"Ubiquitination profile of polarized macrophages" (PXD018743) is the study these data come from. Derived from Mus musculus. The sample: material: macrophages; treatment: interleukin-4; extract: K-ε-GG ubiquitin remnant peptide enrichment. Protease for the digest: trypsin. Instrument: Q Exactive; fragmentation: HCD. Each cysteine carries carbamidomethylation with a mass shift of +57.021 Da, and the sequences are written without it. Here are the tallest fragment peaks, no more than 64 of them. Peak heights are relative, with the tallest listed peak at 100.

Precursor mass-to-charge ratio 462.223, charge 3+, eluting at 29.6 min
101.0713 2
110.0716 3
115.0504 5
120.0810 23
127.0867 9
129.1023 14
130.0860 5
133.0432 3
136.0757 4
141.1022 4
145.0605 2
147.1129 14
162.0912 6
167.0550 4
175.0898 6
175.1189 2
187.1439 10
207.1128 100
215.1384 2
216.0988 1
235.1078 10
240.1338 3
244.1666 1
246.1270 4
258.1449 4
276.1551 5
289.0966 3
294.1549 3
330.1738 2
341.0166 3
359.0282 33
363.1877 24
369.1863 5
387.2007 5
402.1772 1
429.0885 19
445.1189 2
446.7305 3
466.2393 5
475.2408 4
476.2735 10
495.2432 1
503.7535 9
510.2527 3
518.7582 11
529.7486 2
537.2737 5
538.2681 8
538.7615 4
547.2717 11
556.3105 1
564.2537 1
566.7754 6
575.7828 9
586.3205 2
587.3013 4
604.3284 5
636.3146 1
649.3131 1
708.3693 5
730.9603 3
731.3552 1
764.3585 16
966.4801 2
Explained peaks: y1 +K 147.1129; y2 +E 276.1551; y3 +S 363.1877; y4 +L 476.2735; y5 +Q 604.3284; y6 +C 764.3585; y7^2 +K[GG] 503.7535; y8^2 +S 547.2717; y9^2 +G 575.7828; y10^2 +F 649.3131; b2 +SF 235.1078; y1-H2O 129.1023; y1-NH3 130.0860; y2-H2O 258.1449; y5-H2O 586.3205; y5-NH3 587.3013; y5-NH3^2 294.1549; y7-NH3^2 495.2432; y8-H2O^2 538.2681; y8-NH3^2 538.7615; y9-H2O^2 566.7754; a2 207.1128; int(GS) 145.0605; int(CQ) 289.0966; int(GSK[GG]-H2O) 369.1863; int(GSK[GG]) 387.2007; imm Q 101.0713; imm F 120.0810; imm C(cam) 133.0432
What it could be:
* SFGSK[GG]CQLSEK, 99%
Mods: a diglycine remnant of ubiquitin on K5
Formula: C57H93N17O21S
Monoisotopic mass: 1383.6453 Da
Explained intensity: 64%
Cleavages seen: 10 of 10
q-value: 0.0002
From protein: DNA topoisomerase 2-beta (Top2b, Q64511)
Position in protein: 396-406
Observed mass: 1383.647 Da